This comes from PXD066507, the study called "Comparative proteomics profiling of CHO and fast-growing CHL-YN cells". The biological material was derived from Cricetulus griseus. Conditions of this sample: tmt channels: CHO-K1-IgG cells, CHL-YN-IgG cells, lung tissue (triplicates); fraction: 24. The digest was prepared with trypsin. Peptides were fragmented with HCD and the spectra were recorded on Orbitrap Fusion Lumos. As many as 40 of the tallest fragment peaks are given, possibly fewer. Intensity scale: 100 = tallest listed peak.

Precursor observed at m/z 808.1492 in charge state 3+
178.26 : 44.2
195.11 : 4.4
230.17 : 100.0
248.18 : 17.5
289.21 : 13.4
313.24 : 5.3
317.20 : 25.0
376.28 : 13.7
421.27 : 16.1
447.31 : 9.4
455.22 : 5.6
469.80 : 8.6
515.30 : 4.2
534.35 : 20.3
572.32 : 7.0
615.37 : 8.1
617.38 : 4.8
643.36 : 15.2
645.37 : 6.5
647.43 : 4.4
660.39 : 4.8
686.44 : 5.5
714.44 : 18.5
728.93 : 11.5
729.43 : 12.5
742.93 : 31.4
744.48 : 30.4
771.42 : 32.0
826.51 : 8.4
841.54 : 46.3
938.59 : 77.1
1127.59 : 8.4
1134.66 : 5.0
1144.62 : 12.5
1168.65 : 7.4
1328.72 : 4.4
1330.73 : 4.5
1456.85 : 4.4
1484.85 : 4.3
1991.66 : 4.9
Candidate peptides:
  [+229.1629]-SPTGAQPSTAK[+229.1629]PPPLSAK[+229.1629] - almost certain, 99%
Molecular formula: C100[13C]12H187N24[15N]3O31
Calculated mass: 2421.4200 Da
Bonds covered: 13 of 17
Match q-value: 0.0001
Source protein: Interferon regulatory factor 2-binding protein 2 isoform X2 (Irf2bp2, A0A9J7FHM3)
Protein positions: 71-88
Species: Cricetulus griseus
Measured neutral mass: 2421.426 Da
Stretches of unproven order: P2-T3, P7-A10
Peaks accounted for:
m/z 230.17: tag ion
m/z 938.59: y7
m/z 841.54: y6
m/z 771.42: b6
m/z 742.93: b11²⁺
m/z 744.48: y5
m/z 317.20: b1
m/z 534.35: y3
m/z 714.44: int PSTAK[+229.1629]
m/z 421.27: y6²⁺
m/z 643.36: b5
m/z 376.28: y1
m/z 289.21: a1
m/z 447.31: y2
m/z 469.80: y7²⁺
m/z 1127.59: b10
m/z 826.51: y12²⁺
m/z 615.37: a5
m/z 572.32: b4
m/z 455.22: int PTGAQ
m/z 1456.85: a11
m/z 647.43: y4
m/z 195.11: int PP
m/z 1484.85: b11
m/z 515.30: b3